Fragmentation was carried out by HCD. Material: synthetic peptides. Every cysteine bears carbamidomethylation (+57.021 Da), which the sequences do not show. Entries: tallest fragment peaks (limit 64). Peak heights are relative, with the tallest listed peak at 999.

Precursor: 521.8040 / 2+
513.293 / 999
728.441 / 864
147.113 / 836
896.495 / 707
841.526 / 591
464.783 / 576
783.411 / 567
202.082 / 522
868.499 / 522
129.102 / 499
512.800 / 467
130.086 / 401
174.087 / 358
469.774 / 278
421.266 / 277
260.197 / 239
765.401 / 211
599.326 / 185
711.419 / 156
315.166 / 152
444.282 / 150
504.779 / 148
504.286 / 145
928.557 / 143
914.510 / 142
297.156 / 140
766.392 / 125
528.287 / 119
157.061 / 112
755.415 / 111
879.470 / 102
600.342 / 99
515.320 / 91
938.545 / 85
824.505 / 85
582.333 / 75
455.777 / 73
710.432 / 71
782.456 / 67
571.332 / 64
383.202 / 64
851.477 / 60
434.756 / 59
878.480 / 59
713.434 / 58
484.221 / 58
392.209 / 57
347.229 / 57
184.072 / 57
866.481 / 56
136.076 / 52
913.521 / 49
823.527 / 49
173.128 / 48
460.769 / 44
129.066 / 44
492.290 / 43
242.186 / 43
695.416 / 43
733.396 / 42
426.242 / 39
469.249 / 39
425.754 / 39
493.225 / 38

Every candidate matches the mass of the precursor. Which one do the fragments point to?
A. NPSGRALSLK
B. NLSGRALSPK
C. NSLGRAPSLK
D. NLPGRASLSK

Answer: C, NSLGRAPSLK.

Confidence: 0.99
Peaks accounted for: [(129.102, "y1-H2O"), (130.086, "y1-NH3"), (147.113, "y1"), (174.087, "a2"), (184.072, "b2-H2O"), (202.082, "b2"), (242.186, "y2-H2O"), (260.197, "y2"), (297.156, "b3-H2O"), (315.166, "b3"), (347.229, "y3"), (383.202, "b8-H2O^2"), (392.209, "b8^2"), (421.266, "y8^2"), (444.282, "y4"), (455.777, "y9-H2O^2"), (464.783, "y9^2"), (512.800, "precursor-H2O^2"), (513.293, "precursor-NH3^2"), (515.320, "y5"), (528.287, "b5"), (571.332, "a6"), (599.326, "b6"), (710.432, "y7-H2O"), (711.419, "y7-NH3"), (728.441, "y7"), (755.415, "a8"), (765.401, "b8-H2O"), (766.392, "b8-NH3"), (783.411, "b8"), (824.505, "y8-NH3"), (841.526, "y8"), (868.499, "a9"), (878.480, "b9-H2O"), (879.470, "b9-NH3"), (896.495, "b9"), (928.557, "y9")]